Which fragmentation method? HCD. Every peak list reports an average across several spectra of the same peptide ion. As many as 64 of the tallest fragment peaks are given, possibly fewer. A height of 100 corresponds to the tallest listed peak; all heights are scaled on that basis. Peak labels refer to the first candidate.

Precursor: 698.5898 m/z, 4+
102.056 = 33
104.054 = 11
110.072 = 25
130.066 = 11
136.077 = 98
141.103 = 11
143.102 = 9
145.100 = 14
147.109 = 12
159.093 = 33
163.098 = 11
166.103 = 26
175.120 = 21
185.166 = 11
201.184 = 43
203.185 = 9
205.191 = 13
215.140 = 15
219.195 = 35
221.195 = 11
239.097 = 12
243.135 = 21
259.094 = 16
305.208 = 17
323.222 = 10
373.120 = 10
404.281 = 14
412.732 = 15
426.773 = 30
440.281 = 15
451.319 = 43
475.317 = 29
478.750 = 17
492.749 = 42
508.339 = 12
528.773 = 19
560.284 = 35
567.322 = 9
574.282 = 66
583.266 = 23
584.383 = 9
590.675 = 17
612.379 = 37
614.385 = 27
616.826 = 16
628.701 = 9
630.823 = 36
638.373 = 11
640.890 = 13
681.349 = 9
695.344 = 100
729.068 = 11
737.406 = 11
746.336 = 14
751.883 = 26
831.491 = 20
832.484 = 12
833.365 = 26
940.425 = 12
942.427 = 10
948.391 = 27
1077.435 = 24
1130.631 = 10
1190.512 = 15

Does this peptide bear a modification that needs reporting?
Yep: an iTRAQ 8-plex tag on the N-terminus and carbamidomethylation on C6.

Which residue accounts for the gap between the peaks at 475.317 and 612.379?
Delta = 137.062; match: histidine (H) (residue mass 137.059).

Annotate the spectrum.
* 175.120 = y1
* 583.266 = y4
* 746.336 = y5
* 833.365 = y6
* 948.391 = y7
* 1077.435 = y8
* 1190.512 = y9
* 475.317 = b2
* 612.379 = b3
* 412.732 = b5++
* 492.749 = b6++
* 574.282 = b7++
* 630.823 = b8++
* 695.344 = b9++
* 751.883 = b10++
* 584.383 = a3
* 215.140 = int(IE-CO)
* 243.135 = int(IE)
* 373.120 = int(PDC(cam))
* 102.056 = imm(E)
* 104.054 = imm(M)
* 110.072 = imm(H)
* 136.077 = imm(Y)
* 305.208 = whole tag

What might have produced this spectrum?
(itraq8)-GLHPDC(cam)YIELVIEDSYYNMR
Confidence: 0.99

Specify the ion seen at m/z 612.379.
m/z 612.379 is labelled b3, which refers to the first 3 residues (GLH), charge 1+.